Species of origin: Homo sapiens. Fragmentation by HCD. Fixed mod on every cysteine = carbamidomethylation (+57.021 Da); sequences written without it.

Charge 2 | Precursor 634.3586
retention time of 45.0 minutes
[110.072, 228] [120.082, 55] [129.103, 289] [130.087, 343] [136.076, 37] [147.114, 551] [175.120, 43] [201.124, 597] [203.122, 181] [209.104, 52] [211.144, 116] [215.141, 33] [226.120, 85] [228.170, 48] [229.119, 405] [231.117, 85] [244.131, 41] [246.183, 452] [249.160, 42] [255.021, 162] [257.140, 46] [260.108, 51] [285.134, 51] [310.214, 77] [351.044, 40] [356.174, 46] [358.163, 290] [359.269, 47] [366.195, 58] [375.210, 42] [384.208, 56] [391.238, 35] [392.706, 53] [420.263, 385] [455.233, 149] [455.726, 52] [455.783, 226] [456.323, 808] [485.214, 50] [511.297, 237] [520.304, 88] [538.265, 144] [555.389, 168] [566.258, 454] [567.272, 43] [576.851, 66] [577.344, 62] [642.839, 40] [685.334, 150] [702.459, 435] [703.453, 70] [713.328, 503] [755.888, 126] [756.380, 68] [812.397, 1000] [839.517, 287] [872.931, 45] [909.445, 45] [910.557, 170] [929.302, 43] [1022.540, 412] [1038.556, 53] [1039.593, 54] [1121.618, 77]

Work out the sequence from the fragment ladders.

Precursor at m/z 634.3586 and 2+, hence neutral mass 1266.703 Da.

y series, C-terminal end first, starting from the mass of water plus a proton (19.018):
y1 147.114: +128.096 = K
y2 246.183: +99.069 = V
y3 359.269: +113.086 = L/I
y4 456.323: +97.054 = P
y5 555.389: +99.066 = V
y6 702.459: +147.070 = F
y7 839.517: +137.058 = H
y8 910.557: +71.040 = A
y9 1039.593: +129.036 = E
From the last y ion to the whole peptide (MH+): 228.12 = possibly D + L/I, or E + V (order not shown)

Beginning at a proton (1.007), read the b ions from the N-terminus:
b2 229.119: +228.112 = possibly D + L/I, or E + V, or M + P (order not shown)
b3 358.163: +129.044 = E
b5 566.258: +208.095 = possibly A + H (order not shown)
b6 713.328: +147.070 = F
b7 812.397: +99.069 = V
b8 909.445: +97.048 = P
b9 1022.540: +113.095 = L/I
b10 1121.618: +99.078 = V
Mass difference, last b ion to MH+ minus H2O: 128.08 = K

That gives [228.112]EAHFVPLVK; these steps do not settle the rest. Read L as L or I.

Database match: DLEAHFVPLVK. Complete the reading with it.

Gap 228.112 -> DL (228.111)
Its calculated mass is 1266.697 Da, and the precursor gives 1266.703.

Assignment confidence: high
Labelled peaks:
147.114  y1
246.183  y2
359.269  y3
456.323  y4
555.389  y5
702.459  y6
839.517  y7
420.263  y7^2
910.557  y8
455.783  y8^2
1039.593  y9
520.304  y9^2
576.851  y10^2
229.119  b2
358.163  b3
566.258  b5
713.328  b6
812.397  b7
909.445  b8
455.233  b8^2
1022.540  b9
1121.618  b10
129.103  y1-H2O
130.087  y1-NH3
228.170  y2-H2O
511.297  y9-H2O^2
201.124  a2
538.265  a5
685.334  a6
209.104  internal AH
211.144  internal PL
257.140  internal HF-CO
285.134  internal HF
310.214  internal VPL
356.174  internal AHF
384.208  internal HFV
485.214  internal EAHF
110.072  H immonium
120.082  F immonium